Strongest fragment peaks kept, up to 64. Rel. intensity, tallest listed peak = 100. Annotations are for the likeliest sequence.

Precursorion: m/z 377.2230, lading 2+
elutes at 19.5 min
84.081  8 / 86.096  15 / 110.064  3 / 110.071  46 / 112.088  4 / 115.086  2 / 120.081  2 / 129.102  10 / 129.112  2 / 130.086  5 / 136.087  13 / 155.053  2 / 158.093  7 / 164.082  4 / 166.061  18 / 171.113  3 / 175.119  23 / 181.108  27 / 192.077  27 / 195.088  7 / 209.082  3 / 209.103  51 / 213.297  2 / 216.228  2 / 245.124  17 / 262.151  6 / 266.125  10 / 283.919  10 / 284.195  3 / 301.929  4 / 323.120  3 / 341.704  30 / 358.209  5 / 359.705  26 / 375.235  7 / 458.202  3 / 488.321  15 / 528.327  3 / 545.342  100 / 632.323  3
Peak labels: {"y1": 175.119, "y2": 262.151, "y3": 375.235, "y4": 488.321, "y5": 545.342, "b2": 209.103, "b3": 266.125, "y1-NH3": 158.093, "y2-NH3": 245.124, "y3-NH3": 358.209, "a2": 181.108, "internal GI": 171.113, "internal GIL": 284.195, "imm(L/I)": 86.096, "imm(H)": 110.071, "imm(R-NH3)": 112.088, "imm(R)": 129.112}
Ranking:
  HAGILSR, 75%
  AHGILSR, 20%
Neutral mass: 752.431 Da

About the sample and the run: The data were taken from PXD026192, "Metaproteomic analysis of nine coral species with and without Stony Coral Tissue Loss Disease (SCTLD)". Recorded for this sample: organism: Pseudodiploria clivosa; material: coral nubbin (tissue with skeleton). Enzymatic digestion was performed using trypsin. Instrument for these spectra: Orbitrap Fusion Lumos.